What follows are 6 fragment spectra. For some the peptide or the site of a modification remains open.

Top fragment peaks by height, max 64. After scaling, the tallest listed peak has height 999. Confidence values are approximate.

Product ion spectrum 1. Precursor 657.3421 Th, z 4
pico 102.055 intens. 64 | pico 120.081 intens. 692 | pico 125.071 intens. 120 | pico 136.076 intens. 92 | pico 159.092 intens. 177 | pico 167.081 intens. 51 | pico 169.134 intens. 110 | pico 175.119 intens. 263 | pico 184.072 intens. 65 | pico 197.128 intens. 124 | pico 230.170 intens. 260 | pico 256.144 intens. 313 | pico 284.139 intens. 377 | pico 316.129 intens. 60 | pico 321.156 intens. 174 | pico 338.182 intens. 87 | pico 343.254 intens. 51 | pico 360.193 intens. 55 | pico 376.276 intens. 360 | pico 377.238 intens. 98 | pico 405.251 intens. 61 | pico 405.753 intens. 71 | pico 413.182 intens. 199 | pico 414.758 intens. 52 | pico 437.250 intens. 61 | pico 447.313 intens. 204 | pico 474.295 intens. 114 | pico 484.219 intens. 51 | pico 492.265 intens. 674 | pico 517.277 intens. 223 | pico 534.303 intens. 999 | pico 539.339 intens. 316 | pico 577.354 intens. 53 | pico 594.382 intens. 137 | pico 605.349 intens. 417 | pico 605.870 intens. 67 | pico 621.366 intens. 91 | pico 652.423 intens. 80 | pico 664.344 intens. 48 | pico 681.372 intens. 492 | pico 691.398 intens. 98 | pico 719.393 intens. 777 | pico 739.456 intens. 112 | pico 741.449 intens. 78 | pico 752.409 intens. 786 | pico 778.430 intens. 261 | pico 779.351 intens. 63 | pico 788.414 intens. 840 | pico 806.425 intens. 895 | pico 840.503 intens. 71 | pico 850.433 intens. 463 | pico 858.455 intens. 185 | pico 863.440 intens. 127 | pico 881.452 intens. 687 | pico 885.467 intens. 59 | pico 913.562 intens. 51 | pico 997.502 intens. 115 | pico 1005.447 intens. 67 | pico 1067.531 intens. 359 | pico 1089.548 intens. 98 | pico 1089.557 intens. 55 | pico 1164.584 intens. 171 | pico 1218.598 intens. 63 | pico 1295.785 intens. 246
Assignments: 376.276 (y1 +K[TMT6plex]), 539.339 (y2 +Y), 652.423 (y3 +L), 739.456 (y4 +S), 840.503 (y5 +T), 343.254 (b1 +[TMT6plex]-L), 474.295 (b2 +M), 621.366 (b3 +F), 850.433 (b5 +ND), 997.502 (b6 +F), 806.425 (y13-H2O²⁺), 120.081 (immonium F), 136.076 (immonium Y), 230.170 (whole tag)
Ranking: {"[TMT6plex]-LMFNDFLSASSDTQTSLYK[TMT6plex]": "99%"}
Share of listed intensity explained: 25%

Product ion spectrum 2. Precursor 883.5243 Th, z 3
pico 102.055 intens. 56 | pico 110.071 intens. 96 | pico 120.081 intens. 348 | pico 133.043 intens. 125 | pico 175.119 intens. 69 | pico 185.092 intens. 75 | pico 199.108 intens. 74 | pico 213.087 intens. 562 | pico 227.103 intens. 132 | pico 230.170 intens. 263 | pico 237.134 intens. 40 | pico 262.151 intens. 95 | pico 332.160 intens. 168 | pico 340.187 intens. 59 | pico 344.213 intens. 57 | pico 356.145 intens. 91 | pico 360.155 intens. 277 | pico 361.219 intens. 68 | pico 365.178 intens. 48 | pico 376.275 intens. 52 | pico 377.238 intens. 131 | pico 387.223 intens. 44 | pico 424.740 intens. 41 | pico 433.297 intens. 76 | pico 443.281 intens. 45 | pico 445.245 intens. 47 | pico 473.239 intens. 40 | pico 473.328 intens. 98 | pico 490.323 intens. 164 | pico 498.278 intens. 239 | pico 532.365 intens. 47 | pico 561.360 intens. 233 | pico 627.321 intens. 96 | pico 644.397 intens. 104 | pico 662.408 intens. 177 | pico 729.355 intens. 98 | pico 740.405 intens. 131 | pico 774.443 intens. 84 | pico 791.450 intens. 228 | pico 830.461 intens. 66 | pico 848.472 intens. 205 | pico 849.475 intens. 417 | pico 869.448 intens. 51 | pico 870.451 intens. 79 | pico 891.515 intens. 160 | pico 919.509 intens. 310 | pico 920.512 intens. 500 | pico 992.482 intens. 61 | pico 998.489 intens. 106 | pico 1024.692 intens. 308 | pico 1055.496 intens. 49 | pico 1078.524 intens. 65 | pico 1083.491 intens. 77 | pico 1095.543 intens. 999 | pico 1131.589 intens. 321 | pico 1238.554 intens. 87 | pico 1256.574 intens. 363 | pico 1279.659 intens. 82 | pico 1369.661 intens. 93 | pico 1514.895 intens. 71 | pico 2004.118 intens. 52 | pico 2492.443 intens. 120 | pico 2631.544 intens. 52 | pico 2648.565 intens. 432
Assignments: 376.275 (y1 +K[TMT6plex]), 433.297 (y2 +G), 532.365 (y3 +V), 344.213 (b1 +[TMT6plex]-N), 443.281 (b2 +V), 1514.895 (b10), 2004.118 (b14), 2648.565 (precursor), 102.055 (immonium E), 120.081 (immonium F), 230.170 (whole tag)
Ranking: {"[TMT6plex]-NVLSLTNK[TMT6plex]GEVFNELVGK[TMT6plex]": "90%"}
Share of listed intensity explained: 15%

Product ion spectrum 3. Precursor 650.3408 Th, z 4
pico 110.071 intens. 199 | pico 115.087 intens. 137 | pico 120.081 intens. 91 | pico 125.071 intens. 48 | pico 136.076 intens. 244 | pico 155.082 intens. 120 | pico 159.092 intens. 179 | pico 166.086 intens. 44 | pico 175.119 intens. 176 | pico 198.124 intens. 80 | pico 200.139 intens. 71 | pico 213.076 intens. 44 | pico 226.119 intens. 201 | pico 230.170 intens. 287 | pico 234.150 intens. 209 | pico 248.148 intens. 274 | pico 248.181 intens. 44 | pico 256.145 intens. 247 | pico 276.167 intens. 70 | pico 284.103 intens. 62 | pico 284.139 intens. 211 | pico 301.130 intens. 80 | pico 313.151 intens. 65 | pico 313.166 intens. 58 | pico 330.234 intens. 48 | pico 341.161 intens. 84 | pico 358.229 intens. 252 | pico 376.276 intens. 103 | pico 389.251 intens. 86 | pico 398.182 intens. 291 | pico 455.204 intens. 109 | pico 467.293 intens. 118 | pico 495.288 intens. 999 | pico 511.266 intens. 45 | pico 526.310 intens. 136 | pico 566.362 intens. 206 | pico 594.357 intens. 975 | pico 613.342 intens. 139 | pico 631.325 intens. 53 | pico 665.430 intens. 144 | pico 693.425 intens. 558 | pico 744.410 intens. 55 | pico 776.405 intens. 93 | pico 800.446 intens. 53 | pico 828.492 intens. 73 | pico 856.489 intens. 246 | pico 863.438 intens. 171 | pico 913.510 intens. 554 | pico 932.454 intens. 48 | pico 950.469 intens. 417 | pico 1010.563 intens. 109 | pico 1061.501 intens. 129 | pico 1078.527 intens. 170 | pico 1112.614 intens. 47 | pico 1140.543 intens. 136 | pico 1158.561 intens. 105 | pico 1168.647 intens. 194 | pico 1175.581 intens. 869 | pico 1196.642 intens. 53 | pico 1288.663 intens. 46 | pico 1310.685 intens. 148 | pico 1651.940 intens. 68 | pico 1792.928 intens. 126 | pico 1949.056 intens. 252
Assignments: 175.119 (y1 +R), 276.167 (y2 +T), 389.251 (y3 +L), 526.310 (y4 +H), 613.342 (y5 +S), 776.405 (y6 +Y), 863.438 (y7 +S), 950.469 (y8 +S), 1078.527 (y9 +Q), 1175.581 (y10 +P), 1288.663 (y11 +L), 358.229 (b1 +[TMT6plex]-Q), 495.288 (b2 +H), 248.148 (b2²⁺), 594.357 (b3 +V), 693.425 (b4 +V), 856.489 (b5 +Y), 913.510 (b6 +G), 1010.563 (b7 +P), 1196.642 (b8 +W), 1310.685 (b9 +N), 932.454 (y8-H2O), 1061.501 (y9-NH3), 1158.561 (y10-NH3), 330.234 (a1), 467.293 (a2), 566.362 (a3), 665.430 (a4), 828.492 (a5), 1168.647 (a8), 155.082 (GP internal), 198.124 (PQ-CO internal), 226.119 (PQ internal), 256.145 (PW-CO internal), 284.139 (PW internal), 301.130 (WN internal), 313.151 (PQS internal), 341.161 (GPW internal), 398.182 (PWN internal), 455.204 (GPWN internal), 511.266 (PWNL internal), 110.071 (immonium H), 136.076 (immonium Y), 159.092 (immonium W), 230.170 (whole tag)
Ranking: {"[TMT6plex]-QHVVYGPWNLPQSSYSHLTR": "99%"}
Share of listed intensity explained: 86%

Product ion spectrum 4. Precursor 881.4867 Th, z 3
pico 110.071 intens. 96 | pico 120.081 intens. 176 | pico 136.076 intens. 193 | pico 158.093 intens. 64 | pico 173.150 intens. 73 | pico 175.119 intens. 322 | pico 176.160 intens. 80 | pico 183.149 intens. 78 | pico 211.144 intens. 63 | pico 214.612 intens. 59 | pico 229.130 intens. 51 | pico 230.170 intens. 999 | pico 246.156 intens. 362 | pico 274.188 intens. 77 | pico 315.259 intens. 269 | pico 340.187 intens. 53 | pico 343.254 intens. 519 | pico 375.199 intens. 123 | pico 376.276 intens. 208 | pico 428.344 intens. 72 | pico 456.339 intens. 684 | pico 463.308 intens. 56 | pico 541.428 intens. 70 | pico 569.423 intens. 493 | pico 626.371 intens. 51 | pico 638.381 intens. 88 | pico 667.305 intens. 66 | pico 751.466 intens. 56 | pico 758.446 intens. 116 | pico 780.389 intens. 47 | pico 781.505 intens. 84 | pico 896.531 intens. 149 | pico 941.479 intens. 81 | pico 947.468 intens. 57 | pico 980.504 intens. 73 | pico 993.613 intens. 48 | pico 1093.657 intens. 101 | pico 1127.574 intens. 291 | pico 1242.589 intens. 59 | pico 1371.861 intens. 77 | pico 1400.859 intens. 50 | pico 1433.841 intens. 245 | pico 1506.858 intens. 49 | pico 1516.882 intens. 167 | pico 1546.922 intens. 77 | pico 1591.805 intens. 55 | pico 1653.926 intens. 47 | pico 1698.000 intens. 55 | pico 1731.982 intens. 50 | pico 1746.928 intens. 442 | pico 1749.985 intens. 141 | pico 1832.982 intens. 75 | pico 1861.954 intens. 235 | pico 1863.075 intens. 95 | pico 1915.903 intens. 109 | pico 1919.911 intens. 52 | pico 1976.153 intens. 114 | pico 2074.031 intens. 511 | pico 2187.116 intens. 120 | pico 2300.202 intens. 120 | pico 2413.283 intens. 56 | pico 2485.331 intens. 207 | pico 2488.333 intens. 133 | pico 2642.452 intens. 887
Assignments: 175.119 (y1 +R), 246.156 (y2 +A), 375.199 (y3 +E), 667.305 (y5 +YE), 780.389 (y6 +L), 980.504 (y8 +SL), 1127.574 (y9 +F), 1746.928 (y12 +FK[TMT6plex]D), 1861.954 (y13 +D), 2074.031 (y15 +PD), 2187.116 (y16 +L), 2300.202 (y17 +L), 343.254 (b1 +[TMT6plex]-L), 456.339 (b2 +L), 569.423 (b3 +L), 781.505 (b5 +PD), 896.531 (b6 +D), 1400.859 (b8 +FK[TMT6plex]), 758.446 (b9²⁺ +D), 1749.985 (b11 +FS), 1863.075 (b12 +L), 1976.153 (b13 +L), 158.093 (y1-NH3), 229.130 (y2-NH3), 1731.982 (b11-H2O), 315.259 (a1), 428.344 (a2), 541.428 (a3), 2642.452 (precursor), 183.149 (LP-CO internal), 211.144 (LP internal), 947.468 (PDDFK[TMT6plex]D internal), 120.081 (immonium F), 136.076 (immonium Y), 230.170 (whole tag)
Ranking: {"[TMT6plex]-LLLPDDFK[TMT6plex]DFSLLYEEAR": "99%"}
Share of listed intensity explained: 76%

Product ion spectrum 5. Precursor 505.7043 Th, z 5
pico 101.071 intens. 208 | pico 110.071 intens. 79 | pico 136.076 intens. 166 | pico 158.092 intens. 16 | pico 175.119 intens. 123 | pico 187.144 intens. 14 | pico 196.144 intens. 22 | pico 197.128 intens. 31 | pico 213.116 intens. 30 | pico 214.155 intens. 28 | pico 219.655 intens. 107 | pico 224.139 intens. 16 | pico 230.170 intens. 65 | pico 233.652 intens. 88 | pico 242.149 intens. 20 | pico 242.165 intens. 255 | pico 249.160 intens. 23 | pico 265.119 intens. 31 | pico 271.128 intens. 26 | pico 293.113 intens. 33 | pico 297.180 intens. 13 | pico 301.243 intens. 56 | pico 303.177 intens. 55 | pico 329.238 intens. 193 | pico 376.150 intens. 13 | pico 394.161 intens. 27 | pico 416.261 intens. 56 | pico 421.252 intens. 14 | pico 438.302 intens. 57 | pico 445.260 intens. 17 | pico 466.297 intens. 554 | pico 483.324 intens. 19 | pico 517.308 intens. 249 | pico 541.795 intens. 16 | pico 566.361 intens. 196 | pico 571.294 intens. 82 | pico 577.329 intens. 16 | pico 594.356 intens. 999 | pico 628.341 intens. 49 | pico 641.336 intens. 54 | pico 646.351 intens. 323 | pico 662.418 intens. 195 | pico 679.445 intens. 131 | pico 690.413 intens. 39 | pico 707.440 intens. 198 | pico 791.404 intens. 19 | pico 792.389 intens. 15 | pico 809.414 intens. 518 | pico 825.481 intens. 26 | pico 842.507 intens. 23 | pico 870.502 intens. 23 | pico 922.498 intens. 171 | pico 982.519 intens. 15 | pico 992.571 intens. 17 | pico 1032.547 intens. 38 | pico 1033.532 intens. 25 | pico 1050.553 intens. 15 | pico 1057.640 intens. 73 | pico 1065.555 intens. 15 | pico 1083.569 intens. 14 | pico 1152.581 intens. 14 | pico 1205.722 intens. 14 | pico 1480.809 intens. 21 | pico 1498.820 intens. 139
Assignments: 1205.722 (y7), 1057.640 (b5), 594.356 (y7-H2O²⁺), 101.071 (immonium Q), 136.076 (immonium Y), 230.170 (whole tag)
Ranking: {"[TMT6plex]-K[TMT6plex]QINDYVEK[TMT6plex]GTQGK[TMT6plex]": "60%"}

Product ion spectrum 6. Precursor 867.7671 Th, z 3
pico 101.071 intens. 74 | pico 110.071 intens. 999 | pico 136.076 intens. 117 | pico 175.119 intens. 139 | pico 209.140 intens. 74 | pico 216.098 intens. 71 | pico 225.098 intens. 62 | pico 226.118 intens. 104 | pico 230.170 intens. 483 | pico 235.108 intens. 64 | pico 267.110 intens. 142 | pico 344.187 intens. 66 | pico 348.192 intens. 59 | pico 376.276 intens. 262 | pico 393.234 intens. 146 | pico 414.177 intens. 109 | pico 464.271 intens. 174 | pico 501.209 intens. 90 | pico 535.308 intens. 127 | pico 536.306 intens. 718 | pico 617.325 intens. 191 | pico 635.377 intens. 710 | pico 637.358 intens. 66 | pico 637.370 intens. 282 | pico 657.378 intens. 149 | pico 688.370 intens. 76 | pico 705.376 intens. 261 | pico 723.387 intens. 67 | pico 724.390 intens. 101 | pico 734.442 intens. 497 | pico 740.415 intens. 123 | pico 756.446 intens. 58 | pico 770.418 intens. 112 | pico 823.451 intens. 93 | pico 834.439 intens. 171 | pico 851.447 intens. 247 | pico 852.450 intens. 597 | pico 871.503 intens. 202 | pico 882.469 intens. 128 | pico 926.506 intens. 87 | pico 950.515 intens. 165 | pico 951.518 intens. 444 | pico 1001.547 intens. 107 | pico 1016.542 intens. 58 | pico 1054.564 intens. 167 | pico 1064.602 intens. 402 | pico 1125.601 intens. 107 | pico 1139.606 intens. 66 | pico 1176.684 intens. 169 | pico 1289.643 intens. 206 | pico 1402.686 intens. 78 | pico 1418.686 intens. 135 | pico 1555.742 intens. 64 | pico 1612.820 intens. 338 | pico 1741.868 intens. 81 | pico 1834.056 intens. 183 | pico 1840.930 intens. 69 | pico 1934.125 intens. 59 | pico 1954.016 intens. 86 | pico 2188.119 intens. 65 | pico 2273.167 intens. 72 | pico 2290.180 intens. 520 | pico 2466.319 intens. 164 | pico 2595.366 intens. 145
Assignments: 175.119 (y1 +R), 1402.686 (y9), 1612.820 (y11 +PI), 1741.868 (y12 +E), 1840.930 (y13 +V), 1954.016 (y14 +L), 2188.119 (y16 +SF), 414.177 (b3 +[Acetyl]-AYH), 501.209 (b4 +S), 110.071 (immonium H), 136.076 (immonium Y), 230.170 (whole tag)
Ranking: {"[Acetyl]-AYHSFLVEPISC[Carbamidomethyl]HAWNK[TMT6plex]DR": "90%"}
Share of listed intensity explained: 22%

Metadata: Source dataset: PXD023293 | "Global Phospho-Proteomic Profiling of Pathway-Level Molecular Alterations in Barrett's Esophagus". Organism: Homo sapiens. Protease: trypsin. Spectrometer: Q Exactive HF-X. Fragments with a clear isotope pattern were recalculated as singly charged ions.